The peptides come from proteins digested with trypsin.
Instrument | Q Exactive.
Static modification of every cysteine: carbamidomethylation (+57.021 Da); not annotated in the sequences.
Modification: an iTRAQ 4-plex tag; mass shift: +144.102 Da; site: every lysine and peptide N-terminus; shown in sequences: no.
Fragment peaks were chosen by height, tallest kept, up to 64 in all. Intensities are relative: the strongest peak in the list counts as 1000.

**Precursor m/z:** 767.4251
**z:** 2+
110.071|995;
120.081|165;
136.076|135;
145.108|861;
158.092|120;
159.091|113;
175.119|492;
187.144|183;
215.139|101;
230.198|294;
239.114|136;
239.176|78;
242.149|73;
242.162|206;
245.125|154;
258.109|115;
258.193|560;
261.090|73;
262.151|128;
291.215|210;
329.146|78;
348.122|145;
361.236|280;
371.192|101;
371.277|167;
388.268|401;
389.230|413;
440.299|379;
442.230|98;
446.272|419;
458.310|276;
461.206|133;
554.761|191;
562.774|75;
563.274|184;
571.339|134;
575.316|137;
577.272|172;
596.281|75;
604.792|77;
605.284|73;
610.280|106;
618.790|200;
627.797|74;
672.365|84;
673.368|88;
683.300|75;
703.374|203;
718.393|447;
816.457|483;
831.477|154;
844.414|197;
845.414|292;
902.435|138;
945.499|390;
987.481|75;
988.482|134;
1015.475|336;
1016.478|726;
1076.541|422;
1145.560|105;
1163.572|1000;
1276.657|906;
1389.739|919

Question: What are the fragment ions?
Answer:
- whole tag, 145.108
- y1-NH3, 158.092
- y1, 175.119
- a1, 230.198
- int LQ, 242.149
- y2-NH3, 245.125
- int QE, 258.109
- b1, 258.193
- int ME, 261.090
- y2, 262.151
- int QEA, 329.146
- int SME, 348.122
- int ELQ, 371.192
- b2, 371.277
- b3-H2O, 440.299
- int LQEA, 442.230
- y4, 446.272
- b3, 458.310
- int LSME, 461.206
- b4-H2O, 571.339
- y5, 575.316
- y6, 703.374
- b5, 718.393
- y7, 816.457
- b6, 831.477
- y8, 945.499
- y9, 1076.541
- y10-H2O, 1145.560
- y10, 1163.572
- y11, 1276.657

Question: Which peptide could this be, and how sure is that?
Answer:
1. LLSMELQEALSR, 99%

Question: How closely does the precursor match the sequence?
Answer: Error +0.2 ppm vs. calculated m/z 767.4250.

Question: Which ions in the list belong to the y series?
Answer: y1, y2, y4, y5, y6, y7, y8, y9, y10 and y11.